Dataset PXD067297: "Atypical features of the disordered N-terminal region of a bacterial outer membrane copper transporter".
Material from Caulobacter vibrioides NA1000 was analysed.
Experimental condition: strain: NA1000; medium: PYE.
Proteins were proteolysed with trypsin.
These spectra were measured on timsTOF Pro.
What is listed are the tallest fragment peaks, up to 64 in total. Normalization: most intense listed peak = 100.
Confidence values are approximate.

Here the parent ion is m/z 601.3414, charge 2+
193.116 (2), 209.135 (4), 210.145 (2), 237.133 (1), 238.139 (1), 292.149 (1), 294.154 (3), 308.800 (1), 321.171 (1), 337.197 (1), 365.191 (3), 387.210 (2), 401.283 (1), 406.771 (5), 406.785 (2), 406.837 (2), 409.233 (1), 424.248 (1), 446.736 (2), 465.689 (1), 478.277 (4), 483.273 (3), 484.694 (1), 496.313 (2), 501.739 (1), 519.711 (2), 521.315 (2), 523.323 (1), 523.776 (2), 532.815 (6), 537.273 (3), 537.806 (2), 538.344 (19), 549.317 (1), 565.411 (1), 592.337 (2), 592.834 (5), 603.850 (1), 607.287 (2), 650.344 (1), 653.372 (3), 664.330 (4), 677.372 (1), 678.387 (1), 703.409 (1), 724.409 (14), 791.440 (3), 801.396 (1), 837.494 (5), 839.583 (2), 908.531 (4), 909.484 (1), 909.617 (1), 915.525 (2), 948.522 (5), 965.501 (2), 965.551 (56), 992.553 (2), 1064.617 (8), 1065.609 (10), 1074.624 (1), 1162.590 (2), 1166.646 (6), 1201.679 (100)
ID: HVGALADHILR (confidence 99%)
Elemental formula: C53H88N18O14
Calculated mass: 1200.6727 Da
Precursor error: -3.7 ppm
Matched intensity: 75%
Backbone bonds with an ion: 8 of 10
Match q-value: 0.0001
Neutral mass: 1200.668 Da
What each peak is:
193.116 2 ?
209.135 4 ?
210.145 2 ?
237.133 1 b(2)
238.139 1 ?
292.149 1 ?
294.154 3 b(3)
308.800 1 ?
321.171 1 ?
337.197 1 a(4)
365.191 3 b(4)
387.210 2 ?
401.283 1 y(3)
406.771 5 ?
406.785 2 ?
406.837 2 ?
409.233 1 ?
424.248 1 ?
446.736 2 ?
465.689 1 ?
478.277 4 b(5)
483.273 3 y(9)²⁺
484.694 1 ?
496.313 2 ?
501.739 1 ?
519.711 2 ?
521.315 2 y(4)-NH3
523.323 1 ?
523.776 2 ?
532.815 6 y(10)²⁺
537.273 3 ?
537.806 2 ?
538.344 19 y(4)
549.317 1 b(6)
565.411 1 ?
592.337 2 precursor-H2O²⁺
592.834 5 precursor-NH3²⁺
603.850 1 ?
607.287 2 ?
650.344 1 ?
653.372 3 y(5)
664.330 4 b(7)
677.372 1 ?
678.387 1 ?
703.409 1 ?
724.409 14 y(6)
791.440 3 ?
801.396 1 b(8)
837.494 5 y(7)
839.583 2 ?
908.531 4 y(8)
909.484 1 ?
909.617 1 ?
915.525 2 ?
948.522 5 y(9)-NH3
965.501 2 ?
965.551 56 y(9)
992.553 2 ?
1064.617 8 y(10)
1065.609 10 ?
1074.624 1 ?
1162.590 2 ?
1166.646 6 ?
1201.679 100 precursor